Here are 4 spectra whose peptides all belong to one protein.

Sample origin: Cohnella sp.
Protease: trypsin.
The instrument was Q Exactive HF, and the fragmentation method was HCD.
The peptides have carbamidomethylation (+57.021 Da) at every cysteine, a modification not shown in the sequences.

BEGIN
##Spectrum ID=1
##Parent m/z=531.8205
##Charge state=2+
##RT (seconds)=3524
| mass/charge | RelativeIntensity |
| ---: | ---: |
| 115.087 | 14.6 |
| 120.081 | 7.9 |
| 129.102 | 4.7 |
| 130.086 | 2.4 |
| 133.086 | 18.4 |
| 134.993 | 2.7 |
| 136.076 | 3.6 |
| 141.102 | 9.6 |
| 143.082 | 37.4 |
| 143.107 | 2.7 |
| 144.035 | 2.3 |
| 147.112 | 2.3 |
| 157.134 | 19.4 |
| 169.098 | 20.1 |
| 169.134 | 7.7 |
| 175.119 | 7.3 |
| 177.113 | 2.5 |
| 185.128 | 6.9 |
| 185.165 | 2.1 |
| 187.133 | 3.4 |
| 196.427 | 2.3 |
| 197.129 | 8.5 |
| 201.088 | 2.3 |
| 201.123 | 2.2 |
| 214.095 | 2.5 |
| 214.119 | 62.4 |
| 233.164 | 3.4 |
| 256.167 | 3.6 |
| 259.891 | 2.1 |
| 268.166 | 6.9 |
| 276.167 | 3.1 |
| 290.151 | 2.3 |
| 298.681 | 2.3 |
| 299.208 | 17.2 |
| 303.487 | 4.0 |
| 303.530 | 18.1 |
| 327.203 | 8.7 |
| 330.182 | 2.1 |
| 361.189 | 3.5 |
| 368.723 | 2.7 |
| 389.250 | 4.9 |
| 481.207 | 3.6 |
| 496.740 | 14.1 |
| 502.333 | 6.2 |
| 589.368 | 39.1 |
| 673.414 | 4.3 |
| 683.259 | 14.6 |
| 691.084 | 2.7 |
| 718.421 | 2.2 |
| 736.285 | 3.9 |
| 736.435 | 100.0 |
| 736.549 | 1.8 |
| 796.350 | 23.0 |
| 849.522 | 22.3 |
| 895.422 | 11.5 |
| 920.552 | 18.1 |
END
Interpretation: AAAIFSILTR
Reliability: 0.99
Runners-up: none close
Matched peaks:
115.09: a2
120.08: F immonium
143.08: b2
157.13: AI-CO internal
175.12: y1
185.13: AI internal
201.12: SI internal
214.12: b3
256.17: AAI internal
276.17: y2
299.21: a4
327.20: b4
368.72: y6^2
389.25: y3
502.33: y4
589.37: y5
718.42: y6-H2O
736.44: y6
849.52: y7
920.55: y8

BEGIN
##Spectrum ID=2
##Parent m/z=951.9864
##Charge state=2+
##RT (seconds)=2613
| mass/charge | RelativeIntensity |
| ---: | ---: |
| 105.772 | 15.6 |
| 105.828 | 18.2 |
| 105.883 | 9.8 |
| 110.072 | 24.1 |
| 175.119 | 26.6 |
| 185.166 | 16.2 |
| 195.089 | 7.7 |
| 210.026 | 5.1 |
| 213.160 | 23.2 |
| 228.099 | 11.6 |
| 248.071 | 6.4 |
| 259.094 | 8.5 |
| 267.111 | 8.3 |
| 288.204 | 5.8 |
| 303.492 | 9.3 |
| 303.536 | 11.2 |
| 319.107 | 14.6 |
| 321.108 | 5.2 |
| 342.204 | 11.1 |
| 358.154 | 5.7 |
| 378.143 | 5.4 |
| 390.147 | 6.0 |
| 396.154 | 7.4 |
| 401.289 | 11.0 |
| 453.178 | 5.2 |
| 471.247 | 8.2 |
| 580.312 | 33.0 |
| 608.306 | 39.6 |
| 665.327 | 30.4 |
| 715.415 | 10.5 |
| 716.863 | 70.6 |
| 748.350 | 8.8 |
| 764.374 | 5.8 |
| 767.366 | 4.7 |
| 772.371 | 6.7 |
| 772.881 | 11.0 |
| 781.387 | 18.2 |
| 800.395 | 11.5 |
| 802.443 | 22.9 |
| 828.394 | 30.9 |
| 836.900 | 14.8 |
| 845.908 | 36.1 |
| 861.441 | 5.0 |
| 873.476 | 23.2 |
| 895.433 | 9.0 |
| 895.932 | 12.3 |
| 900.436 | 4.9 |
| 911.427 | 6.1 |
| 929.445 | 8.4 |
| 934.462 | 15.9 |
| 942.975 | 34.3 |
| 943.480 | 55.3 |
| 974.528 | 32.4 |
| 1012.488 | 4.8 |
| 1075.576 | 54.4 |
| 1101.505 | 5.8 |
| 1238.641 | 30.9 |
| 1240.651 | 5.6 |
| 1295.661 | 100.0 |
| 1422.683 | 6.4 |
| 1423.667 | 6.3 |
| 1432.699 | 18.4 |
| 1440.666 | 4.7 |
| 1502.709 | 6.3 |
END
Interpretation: LVEEHGYTTASANELLR
Reliability: 0.99
Runners-up: none close
Matched peaks:
110.07: H immonium
175.12: y1
185.17: a2
195.09: HG internal
213.16: b2
259.09: EE internal
267.11: EH internal
288.20: y2
342.20: b3
358.15: HGY internal
378.14: EEH-H2O internal
396.15: EEH internal
401.29: y3
471.25: b4
580.31: a5
608.31: b5
665.33: b6
715.42: y6
716.86: y13^2
772.88: y14-NH3^2
781.39: y14^2
800.40: a7
802.44: y7
828.39: b7
836.90: y15-H2O^2
845.91: y15^2
873.48: y8
895.43: y16^2
895.93: y16^2 isotope
911.43: b8-H2O
929.45: b8
942.98: parent-H2O^2
943.48: parent-NH3^2
974.53: y9
1075.58: y10
1238.64: y11
1295.66: y12

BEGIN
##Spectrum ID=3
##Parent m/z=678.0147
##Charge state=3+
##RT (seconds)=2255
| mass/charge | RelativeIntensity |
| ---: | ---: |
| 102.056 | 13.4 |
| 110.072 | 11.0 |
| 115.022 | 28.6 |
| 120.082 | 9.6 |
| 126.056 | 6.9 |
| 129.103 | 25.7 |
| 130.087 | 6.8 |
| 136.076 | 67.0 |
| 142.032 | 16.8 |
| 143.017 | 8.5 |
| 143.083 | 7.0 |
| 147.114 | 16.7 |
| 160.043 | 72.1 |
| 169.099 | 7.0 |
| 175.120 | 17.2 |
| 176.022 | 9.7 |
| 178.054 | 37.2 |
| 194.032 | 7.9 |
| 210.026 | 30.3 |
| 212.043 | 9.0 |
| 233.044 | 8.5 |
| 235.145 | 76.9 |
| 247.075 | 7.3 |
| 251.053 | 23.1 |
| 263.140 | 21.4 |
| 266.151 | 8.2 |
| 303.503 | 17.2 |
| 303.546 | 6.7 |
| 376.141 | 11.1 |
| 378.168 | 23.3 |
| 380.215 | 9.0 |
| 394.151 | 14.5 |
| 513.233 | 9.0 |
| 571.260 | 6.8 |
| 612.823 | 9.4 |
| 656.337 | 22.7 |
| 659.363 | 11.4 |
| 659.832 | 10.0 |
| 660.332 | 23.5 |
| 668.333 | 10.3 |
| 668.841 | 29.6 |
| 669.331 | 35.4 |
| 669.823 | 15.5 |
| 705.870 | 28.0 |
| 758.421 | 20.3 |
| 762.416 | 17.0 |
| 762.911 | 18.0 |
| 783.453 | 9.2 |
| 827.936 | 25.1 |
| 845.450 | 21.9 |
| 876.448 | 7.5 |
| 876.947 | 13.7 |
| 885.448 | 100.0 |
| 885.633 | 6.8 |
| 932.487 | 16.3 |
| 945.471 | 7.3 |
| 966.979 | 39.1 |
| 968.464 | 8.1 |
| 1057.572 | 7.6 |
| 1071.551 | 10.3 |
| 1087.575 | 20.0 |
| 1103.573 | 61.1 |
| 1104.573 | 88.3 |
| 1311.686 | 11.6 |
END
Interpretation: VYDMIVSHGVEEQNGVKK
Reliability: 0.99
Runners-up: none close
Matched peaks:
102.06: E immonium
110.07: H immonium
129.10: y1-H2O
130.09: y1-NH3
136.08: Y immonium
147.11: y1
235.15: a2
263.14: b2
378.17: b3
612.82: y11^2
656.34: y12^2
705.87: y13^2
762.42: y14^2
762.91: y14^2 isotope
827.94: y15^2
876.45: y16-H2O^2
876.95: y16-NH3^2
885.45: y16^2
966.98: y17^2
1087.58: y10

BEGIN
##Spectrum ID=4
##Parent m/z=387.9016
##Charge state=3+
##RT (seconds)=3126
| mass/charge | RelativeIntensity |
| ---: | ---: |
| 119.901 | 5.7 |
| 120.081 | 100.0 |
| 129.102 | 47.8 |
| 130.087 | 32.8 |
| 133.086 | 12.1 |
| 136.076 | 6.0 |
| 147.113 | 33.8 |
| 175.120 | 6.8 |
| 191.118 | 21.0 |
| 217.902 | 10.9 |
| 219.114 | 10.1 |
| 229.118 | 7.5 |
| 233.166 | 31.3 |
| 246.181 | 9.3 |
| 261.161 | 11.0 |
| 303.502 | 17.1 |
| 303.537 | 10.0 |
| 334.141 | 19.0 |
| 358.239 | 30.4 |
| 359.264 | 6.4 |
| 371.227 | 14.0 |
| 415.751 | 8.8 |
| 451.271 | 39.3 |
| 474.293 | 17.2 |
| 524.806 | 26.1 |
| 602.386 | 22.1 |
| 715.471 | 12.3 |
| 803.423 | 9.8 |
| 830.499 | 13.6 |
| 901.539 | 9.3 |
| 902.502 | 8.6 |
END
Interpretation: LFADLKDIVK
Reliability: 0.99
Runners-up: none close
Matched peaks:
120.08: F immonium
129.10: y1-H2O
130.09: y1-NH3
147.11: y1
191.12: FA-CO internal
219.11: FA internal
229.12: DL internal
233.17: a2
246.18: y2
261.16: b2
334.14: FAD internal
358.24: y6^2
359.26: y3
415.75: y7^2
451.27: y8^2
474.29: y4
524.81: y9^2
602.39: y5
715.47: y6
803.42: b7
830.50: y7
901.54: y8

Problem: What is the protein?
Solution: PrkA family serine protein kinase (KB449_06955, A0ABT6TCZ9, Cohnella hashimotonis).

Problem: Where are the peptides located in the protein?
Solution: VYDMIVSHGVEEQNGVKK (44-61), AAAIFSILTR (354-363), LFADLKDIVK (575-584), LVEEHGYTTASANELLR (607-623).

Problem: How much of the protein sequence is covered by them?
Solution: Residues covered: 55; residues in the protein: 631; coverage: 9%.